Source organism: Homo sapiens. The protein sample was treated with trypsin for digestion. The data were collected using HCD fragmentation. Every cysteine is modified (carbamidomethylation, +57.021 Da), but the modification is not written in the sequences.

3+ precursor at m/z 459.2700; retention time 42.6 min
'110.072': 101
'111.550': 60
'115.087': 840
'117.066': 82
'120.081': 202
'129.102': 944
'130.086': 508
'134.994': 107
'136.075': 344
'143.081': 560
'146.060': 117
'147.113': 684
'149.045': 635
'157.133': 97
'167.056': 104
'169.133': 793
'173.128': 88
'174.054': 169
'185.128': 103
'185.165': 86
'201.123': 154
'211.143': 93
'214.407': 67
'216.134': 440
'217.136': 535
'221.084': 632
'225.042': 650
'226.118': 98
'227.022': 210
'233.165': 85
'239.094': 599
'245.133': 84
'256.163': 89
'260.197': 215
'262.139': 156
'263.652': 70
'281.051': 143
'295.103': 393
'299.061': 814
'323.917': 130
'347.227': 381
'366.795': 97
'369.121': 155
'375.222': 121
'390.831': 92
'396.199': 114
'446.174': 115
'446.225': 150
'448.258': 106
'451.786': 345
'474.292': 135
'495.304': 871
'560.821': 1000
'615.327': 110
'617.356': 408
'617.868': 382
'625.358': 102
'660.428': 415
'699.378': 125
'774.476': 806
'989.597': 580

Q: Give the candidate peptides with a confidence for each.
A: AALMSKNSLLSLK, 0.99

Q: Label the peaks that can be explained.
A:
115.087	a2
129.102	y1-H2O
130.086	y1-NH3
143.081	b2
147.113	y1
157.133	internal-AL-CO
173.128	internal-SL-CO
185.128	internal-AL
201.123	internal-SL
216.134	internal-SK
217.136	internal-LM-CO
245.133	internal-LM
256.163	b3
260.197	y2
347.227	y3
451.786	y8²⁺
495.304	y9²⁺
560.821	y10²⁺
617.356	y11²⁺
660.428	y6
774.476	y7
989.597	y9

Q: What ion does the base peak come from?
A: The signal at m/z 560.821 is annotated y10²⁺: the last 10 residues (MSKNSLLSLK), charge 2+.